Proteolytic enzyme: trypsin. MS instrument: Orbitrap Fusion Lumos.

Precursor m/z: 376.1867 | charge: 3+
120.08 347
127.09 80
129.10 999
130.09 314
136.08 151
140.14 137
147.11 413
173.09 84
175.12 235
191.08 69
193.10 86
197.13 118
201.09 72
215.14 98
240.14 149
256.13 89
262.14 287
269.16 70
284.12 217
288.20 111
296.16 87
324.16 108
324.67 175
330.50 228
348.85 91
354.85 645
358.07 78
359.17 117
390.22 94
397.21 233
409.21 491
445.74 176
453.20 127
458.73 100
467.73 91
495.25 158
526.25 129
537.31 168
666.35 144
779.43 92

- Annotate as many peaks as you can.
  147.11,y_1 +K
262.14,y_2 +D
409.21,y_3 +F
537.31,y_4 +K
269.16,y_4^2
666.35,y_5 +E
779.43,y_6 +I
390.22,y_6^2
129.10,y_1-H2O
130.09,y_1-NH3
324.67,y_5-H2O^2
445.74,y_7-H2O^2
284.12,b_3-CH4SO
397.21,b_4-CH4SO
526.25,b_5-CH4SO
191.08,a_2
354.85,prec-CH4SO^3
120.08,imm F

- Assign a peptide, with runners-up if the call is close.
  {"M(+15.99)AEIEKFDK": "99%"}

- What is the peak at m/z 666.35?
  m/z 666.35 is assigned as y_5, that is, the last 5 residues (EKFDK), charge 1+.

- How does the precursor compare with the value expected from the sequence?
  Theoretical m/z 376.1865; mass error +0.6 ppm.

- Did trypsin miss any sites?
  Total missed: 1 (after K6).

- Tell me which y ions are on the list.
  y1, y2, y3, y4, y5 and y6.